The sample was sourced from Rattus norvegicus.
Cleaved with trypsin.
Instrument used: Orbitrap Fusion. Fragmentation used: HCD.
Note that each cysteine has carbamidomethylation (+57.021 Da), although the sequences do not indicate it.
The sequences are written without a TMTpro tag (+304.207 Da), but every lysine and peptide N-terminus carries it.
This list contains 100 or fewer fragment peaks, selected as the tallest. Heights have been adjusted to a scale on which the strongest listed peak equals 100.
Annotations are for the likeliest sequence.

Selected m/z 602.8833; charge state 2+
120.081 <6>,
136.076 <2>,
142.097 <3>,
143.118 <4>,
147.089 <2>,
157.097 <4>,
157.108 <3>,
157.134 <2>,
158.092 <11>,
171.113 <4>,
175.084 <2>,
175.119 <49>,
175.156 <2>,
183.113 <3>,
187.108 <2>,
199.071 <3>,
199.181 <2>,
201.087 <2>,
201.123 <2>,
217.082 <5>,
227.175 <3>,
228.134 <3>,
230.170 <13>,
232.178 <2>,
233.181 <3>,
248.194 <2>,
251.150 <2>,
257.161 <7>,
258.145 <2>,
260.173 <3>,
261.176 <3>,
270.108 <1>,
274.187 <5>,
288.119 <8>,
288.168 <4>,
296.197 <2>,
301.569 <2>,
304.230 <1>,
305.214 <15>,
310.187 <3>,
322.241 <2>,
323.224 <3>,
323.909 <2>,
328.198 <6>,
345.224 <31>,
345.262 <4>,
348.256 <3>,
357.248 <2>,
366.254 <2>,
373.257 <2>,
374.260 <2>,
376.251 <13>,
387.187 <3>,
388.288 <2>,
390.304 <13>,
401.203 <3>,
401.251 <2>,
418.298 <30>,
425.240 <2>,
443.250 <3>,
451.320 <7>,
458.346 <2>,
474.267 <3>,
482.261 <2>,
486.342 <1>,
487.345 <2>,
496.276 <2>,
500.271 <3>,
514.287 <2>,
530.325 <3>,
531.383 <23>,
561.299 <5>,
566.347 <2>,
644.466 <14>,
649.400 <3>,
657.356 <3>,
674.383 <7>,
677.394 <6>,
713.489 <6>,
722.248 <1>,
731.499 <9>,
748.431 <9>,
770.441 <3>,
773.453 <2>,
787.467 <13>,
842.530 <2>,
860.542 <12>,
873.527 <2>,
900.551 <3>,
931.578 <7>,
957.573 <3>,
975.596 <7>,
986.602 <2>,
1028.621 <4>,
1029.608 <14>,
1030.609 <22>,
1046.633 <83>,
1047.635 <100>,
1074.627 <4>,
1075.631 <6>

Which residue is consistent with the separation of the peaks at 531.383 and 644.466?
A gap of 113.083 fits leucine or isoleucine (L/I), residue mass 113.084.

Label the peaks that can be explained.
157.108 -> y1-H2O; 158.092 -> y1-NH3; 175.119 -> y1; 257.161 -> y2-NH3; 270.108 -> int. SEA-H2O; 274.187 -> y2; 288.119 -> int. SEA; 305.214 -> intact tag; 328.198 -> y3-NH3; 345.224 -> y3; 387.187 -> int. SEAV; 390.304 -> a1; 401.203 -> int. LSEA; 418.298 -> b1; 443.250 -> int. LLSE; 474.267 -> y4; 531.383 -> b2; 561.299 -> y5; 644.466 -> b3; 657.356 -> y6-NH3; 674.383 -> y6; 713.489 -> b4-H2O; 731.499 -> b4; 770.441 -> y7-NH3; 787.467 -> y7; 842.530 -> b5-H2O; 860.542 -> b5; 931.578 -> b6

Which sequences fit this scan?
ILLSEAVR, probability 99%